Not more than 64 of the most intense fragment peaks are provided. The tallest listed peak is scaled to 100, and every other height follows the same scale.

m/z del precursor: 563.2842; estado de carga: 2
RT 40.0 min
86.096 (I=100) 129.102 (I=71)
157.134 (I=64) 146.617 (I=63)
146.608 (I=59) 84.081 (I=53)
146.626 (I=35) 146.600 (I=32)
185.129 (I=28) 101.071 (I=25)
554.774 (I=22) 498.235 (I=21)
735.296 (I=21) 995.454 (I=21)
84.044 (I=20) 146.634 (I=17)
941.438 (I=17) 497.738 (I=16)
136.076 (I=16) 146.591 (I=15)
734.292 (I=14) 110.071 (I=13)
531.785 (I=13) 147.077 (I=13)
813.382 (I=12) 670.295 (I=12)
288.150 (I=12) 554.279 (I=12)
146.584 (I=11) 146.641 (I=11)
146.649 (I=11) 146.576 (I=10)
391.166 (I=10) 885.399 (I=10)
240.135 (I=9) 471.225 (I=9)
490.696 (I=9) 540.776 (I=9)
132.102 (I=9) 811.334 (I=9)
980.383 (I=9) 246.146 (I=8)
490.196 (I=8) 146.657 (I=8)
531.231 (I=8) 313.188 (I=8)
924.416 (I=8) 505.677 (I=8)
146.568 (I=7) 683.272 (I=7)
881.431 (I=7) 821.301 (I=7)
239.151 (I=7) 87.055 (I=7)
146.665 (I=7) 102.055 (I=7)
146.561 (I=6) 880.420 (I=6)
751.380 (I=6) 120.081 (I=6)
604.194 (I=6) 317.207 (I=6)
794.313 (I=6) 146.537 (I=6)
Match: ALQKYM(+15.99)ENL (0.99)
PTMs: oxidation on M6
Chemical formula: C49H80N12O16S
Theoretical neutral mass: 1124.5536 Da
Explained intensity: 42%
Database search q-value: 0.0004
Protein: Peptide chain release factor 1, mitochondrial (MTRF1, O75570)
Position in protein: 74-82
Organism: Homo sapiens
Residues the ladder does not order: A1-L2, K4-M6
Identified fragments:
immonium E-H2O: 84.044
immonium K-NH3: 84.081
immonium L/I: 86.096
immonium N: 87.055
immonium Q: 101.071
immonium E: 102.055
y1: 132.102
immonium Y: 136.076
a2: 157.134
b2: 185.129
y2: 246.146
b3: 313.188
y7(2+): 471.225
b8(2+): 497.738
parent-H2O(2+): 554.279
parent-NH3(2+): 554.774
b6: 751.380
y6: 813.382
b7: 880.420
b7 iso1: 881.431
y7-NH3: 924.416
y7: 941.438

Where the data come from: This one is from Homo sapiens. Sample conditions: run type: fraction series; strain: SK-N-MC expressing HLA-A*02:01; material: cells; health: Ewing sarcoma; treatment: interferon gamma; dose: 100 IU/mL; time: 24 h; extract: HLA class I peptides (bb7.2 immunoprecipitation); fraction: 10. Undigested sample; no protease applied. Spectra from Orbitrap Fusion, fragmentation method HCD.